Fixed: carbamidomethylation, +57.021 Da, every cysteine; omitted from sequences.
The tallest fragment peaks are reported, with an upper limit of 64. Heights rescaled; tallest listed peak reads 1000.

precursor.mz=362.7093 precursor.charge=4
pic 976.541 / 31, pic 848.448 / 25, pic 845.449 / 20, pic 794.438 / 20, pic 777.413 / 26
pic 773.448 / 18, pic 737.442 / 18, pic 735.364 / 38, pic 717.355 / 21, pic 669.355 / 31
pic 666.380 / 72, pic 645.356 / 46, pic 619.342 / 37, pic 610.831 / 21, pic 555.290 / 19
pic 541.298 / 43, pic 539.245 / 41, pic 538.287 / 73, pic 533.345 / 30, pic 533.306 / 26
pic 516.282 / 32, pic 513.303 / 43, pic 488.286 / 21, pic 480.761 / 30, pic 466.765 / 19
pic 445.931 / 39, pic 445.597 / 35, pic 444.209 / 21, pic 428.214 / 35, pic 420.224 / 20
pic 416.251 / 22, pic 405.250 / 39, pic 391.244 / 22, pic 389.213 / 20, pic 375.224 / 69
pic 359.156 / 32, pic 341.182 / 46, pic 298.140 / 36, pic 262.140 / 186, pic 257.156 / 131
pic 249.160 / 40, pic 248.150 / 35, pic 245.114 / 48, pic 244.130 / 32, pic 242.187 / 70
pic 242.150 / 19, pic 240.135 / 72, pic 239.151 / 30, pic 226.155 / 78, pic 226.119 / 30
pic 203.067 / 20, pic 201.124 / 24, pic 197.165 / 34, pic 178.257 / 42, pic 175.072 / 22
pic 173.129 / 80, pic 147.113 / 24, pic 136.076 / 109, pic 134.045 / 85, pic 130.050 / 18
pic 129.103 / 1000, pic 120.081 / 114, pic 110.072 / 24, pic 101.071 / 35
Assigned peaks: 101.071 Q immonium, 134.045 y1, 136.076 Y immonium, 244.130 y2-H2O, 245.114 y2-NH3, 262.140 y2, 341.182 internal PKD, 375.224 y3, 389.213 y6-NH3 2+, 405.250 internal KYL, 420.224 internal QKY, 428.214 internal PKDS, 444.209 internal DSLQ, 513.303 a5, 533.306 internal LQKY, 533.345 internal KYLK, 538.287 y4, 541.298 b5, 555.290 y9 2+, 610.831 y10-NH3 2+, 619.342 y10 2+, 666.380 y5, 669.355 internal PKDSLQ, 777.413 y6-NH3, 794.438 y6, 976.541 y8-H2O
Interpretation: IPKDSLQKYLKD
Estimated confidence: almost certain
Modified residues: none
Precursor error: -0.1 ppm
Cleavages seen: 9 of 11
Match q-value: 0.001
Protein's organism: Homo sapiens
Neutral mass: 1446.808 Da
Cleavage: one end was not made by the enzyme
Order taken from the database: I1-P2, D4-S5

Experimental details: The sample derives from Homo sapiens. Conditions of this sample: material: cell lysate affinity pull-down; extract: anti-HA pull-down. Proteins were cut into peptides with Glu-C. The mass spectrometer used was Orbitrap Fusion Lumos, with HCD as the fragmentation method.